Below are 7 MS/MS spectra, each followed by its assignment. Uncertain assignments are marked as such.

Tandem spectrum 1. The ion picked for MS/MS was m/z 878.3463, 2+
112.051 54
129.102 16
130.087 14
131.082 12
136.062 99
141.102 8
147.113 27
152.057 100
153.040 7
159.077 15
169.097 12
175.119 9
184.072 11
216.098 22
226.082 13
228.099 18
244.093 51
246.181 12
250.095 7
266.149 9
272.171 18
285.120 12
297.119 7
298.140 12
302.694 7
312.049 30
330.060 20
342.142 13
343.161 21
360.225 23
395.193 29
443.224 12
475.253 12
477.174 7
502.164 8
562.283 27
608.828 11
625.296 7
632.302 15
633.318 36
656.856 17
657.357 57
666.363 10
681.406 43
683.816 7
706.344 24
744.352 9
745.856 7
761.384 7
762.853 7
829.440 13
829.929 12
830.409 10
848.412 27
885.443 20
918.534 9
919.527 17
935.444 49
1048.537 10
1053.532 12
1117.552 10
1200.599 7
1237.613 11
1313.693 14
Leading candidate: SAS[Phospho]NTS[Phospho]LSSQASDNVK - 60% / SAS[Phospho]NT[Phospho]SLSSQASDNVK - 15% / SASNT[Phospho]S[Phospho]LSSQASDNVK - 15%
Species: Neurospora crassa
Assignments, assuming the first: y9 = 935.44, y6 = 633.32, y8 = 848.41, y5 = 562.28, y1 = 147.11, y3 = 360.23, b3-H3PO4 = 228.10, y1-H2O = 129.10, b2 = 159.08, y1-NH3 = 130.09, b4-H3PO4 = 342.14, y4 = 475.25, y2 = 246.18, a2 = 131.08, y10 = 1048.54, y11-H3PO4 = 1117.55, y8-H2O = 830.41, y7-NH3 = 744.35, y7 = 761.38

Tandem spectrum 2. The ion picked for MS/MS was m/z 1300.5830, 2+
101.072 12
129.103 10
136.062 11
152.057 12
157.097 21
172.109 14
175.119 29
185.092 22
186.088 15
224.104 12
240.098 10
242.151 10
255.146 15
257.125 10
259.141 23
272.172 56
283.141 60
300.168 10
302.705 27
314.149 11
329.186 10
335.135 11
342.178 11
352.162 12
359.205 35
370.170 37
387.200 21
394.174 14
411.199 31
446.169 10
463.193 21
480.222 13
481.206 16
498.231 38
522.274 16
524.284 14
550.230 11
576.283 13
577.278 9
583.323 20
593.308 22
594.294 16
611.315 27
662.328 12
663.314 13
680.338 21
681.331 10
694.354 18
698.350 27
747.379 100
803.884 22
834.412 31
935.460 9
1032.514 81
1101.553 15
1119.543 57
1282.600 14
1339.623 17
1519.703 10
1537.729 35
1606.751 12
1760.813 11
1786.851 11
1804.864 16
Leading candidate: SPGQQLSPTS[Phospho]PTGYSPTSPQYSPR - 98%
Explained intensity: 73%
Species: Neurospora crassa
Assignments: y6 = 747.38, y9 = 1032.51, int PGQ = 283.14, y10 = 1119.54, y2 = 272.17, b5 = 498.23, b4 = 370.17, y14 = 1537.73, y3 = 359.21, y7 = 834.41, int PGQQ = 411.20, y1 = 175.12, b6 = 611.32, b7 = 698.35, b6-H2O = 593.31, y15-H3PO4^2+ = 803.88, b2 = 185.09, b7-H2O = 680.34, a2 = 157.10, a6 = 583.32, y12 = 1339.62, b5-NH3 = 481.21, b6-NH3 = 594.29, y17-H3PO4 = 1804.86, y2-NH3 = 255.15, int GQ = 186.09, y11 = 1282.60, int PGQQL = 524.28, b5-H2O = 480.22, b4-H2O = 352.16, b3-H2O = 224.10, y15-H3PO4 = 1606.75, immonium Q = 101.07, y3-NH3 = 342.18, int QQ = 257.13, int QL = 242.15, y8 = 935.46

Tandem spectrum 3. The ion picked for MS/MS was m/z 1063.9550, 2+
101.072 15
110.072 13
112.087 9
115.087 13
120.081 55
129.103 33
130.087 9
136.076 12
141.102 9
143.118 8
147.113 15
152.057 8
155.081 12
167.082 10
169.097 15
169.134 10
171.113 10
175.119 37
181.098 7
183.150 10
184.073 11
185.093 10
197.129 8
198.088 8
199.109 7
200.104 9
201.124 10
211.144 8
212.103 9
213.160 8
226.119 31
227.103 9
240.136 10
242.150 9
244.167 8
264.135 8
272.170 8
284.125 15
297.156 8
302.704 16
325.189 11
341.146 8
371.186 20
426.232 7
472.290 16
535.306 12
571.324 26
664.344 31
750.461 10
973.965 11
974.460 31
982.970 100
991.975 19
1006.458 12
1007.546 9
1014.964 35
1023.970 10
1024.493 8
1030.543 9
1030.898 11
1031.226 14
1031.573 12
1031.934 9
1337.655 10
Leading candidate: RMTM[Oxidation]SS[Phospho]PEGFKDENVFR - 35% / RMT[Phospho]M[Oxidation]SSPEGFKDENVFR - 35% / RMTM[Oxidation]S[Phospho]SPEGFKDENVFR - 15%
Species: Neurospora crassa
Assignments, assuming the first: immonium F = 120.08, y1 = 175.12, parent-H3PO4^2+ = 1014.96, y5 = 664.34, b3-H2O = 371.19, int PEG = 284.13, y4 = 535.31, y11 = 1337.66, immonium R-NH3 = 112.09

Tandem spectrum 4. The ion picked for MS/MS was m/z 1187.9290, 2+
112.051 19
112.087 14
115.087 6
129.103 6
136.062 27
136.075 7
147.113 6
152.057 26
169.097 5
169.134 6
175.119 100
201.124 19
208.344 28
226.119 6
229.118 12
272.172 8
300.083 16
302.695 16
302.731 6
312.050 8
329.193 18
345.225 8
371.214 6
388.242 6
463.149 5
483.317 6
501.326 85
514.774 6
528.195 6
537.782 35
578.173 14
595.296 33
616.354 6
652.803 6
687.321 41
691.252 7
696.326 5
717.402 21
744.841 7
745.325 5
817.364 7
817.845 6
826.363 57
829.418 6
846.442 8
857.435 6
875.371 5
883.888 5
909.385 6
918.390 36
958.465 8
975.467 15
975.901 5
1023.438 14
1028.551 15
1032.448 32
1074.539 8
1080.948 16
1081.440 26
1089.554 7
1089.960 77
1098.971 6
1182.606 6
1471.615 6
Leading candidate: DLDS[Phospho]DYDS[Phospho]DDVEETDIGRR - 99%
Explained intensity: 51%
Species: Neurospora crassa
Assignments: y1 = 175.12, y4 = 501.33, y14-H3PO4^2+ = 826.36, y12-H3PO4^2+ = 687.32, y9^2+ = 537.78, y10^2+ = 595.30, y18-H3PO4^2+ = 1081.44, y6 = 717.40, a2 = 201.12, immonium R-NH3 = 112.09, b2 = 229.12, y7 = 846.44, y8-NH3 = 958.47, b6-H3PO4 = 691.25, immonium Y = 136.08, y13-H3PO4^2+ = 744.84, y4-H2O = 483.32, y11^2+ = 652.80, y3 = 388.24, y7-NH3 = 829.42, y3-NH3 = 371.21, y12 = 1471.62, b5-H3PO4 = 528.20, y5 = 616.35, y15-H3PO4^2+ = 883.89

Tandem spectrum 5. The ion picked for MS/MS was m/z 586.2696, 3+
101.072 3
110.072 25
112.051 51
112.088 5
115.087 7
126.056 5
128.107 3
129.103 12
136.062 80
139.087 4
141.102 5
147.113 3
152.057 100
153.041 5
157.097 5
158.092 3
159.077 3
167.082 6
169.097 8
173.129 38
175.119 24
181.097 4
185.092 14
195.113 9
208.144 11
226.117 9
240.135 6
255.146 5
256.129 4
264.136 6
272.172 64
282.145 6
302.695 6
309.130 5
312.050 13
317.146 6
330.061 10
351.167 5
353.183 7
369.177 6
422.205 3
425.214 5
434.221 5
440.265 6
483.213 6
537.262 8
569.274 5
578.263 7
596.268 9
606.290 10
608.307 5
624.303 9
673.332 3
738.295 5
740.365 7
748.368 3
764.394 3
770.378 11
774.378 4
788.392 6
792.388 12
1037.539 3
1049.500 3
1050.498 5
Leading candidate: APSPSPSPAPPSGSST[Phospho]PR - 50% / APSPSPSPAPPSGSS[Phospho]TPR - 20% / APSPSPSPAPPSGS[Phospho]STPR - 20% / APSPSPSPAPPS[Phospho]GSSTPR - 10%
Species: Neurospora crassa
Assignments, assuming the first: y2 = 272.17, y1 = 175.12, b9 = 792.39, y8-H3PO4 = 770.38, b7-H2O = 606.29, b7 = 624.30, b6 = 537.26, b2 = 169.10, b4 = 353.18, int PSP-H2O = 264.14, y9^2+ = 483.21, int PSPS = 369.18, int PSP = 282.15, y2-NH3 = 255.15, immonium R-NH3 = 112.09, a2 = 141.10, y9-H3PO4^2+ = 434.22, b3 = 256.13, b9-H2O = 774.38, b5-H2O = 422.21, a9 = 764.39, y1-NH3 = 158.09, y7-H3PO4 = 673.33

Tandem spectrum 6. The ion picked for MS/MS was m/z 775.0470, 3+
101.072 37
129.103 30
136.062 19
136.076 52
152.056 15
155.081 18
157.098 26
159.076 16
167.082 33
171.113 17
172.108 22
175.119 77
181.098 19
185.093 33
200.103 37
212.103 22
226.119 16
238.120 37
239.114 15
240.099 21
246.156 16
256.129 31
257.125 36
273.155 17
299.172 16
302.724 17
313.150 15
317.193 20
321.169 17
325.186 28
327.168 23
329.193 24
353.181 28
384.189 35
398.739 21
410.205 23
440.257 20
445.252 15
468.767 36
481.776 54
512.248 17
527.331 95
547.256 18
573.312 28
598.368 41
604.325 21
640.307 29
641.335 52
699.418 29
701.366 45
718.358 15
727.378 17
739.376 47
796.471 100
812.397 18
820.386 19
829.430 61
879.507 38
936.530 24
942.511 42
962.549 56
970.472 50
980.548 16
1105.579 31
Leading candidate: QAGLGTTASNTSGVTT[Phospho]PTAPAAIR - 85%
Explained intensity: 35%
Species: Neurospora crassa
Assignments: y8 = 796.47, y5 = 527.33, y1 = 175.12, y6 = 598.37, y9-H3PO4 = 879.51, b2 = 200.10, a1 = 101.07, b3 = 257.13, y7 = 699.42, b4-NH3 = 353.18, b5-NH3 = 410.21, a2 = 172.11, y8^2+ = 398.74, b3-NH3 = 240.10, y9-H3PO4^2+ = 440.26, y16^2+ = 812.40, int AGLG = 299.17, y10-H3PO4 = 980.55, b3-H2O = 239.11

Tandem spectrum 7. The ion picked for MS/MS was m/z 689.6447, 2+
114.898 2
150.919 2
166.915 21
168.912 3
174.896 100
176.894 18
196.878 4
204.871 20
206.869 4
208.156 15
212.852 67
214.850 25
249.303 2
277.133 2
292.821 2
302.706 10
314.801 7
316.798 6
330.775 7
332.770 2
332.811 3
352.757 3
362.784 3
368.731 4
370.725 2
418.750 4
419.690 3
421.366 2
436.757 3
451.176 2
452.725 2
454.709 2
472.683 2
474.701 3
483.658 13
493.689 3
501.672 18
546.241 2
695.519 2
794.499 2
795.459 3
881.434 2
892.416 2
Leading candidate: no peptide assigned

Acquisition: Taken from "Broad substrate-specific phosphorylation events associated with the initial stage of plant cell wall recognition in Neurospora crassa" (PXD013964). Sample: Neurospora crassa. The proteins underwent trypsin digestion. The experiment used Q Exactive as its mass spectrometer.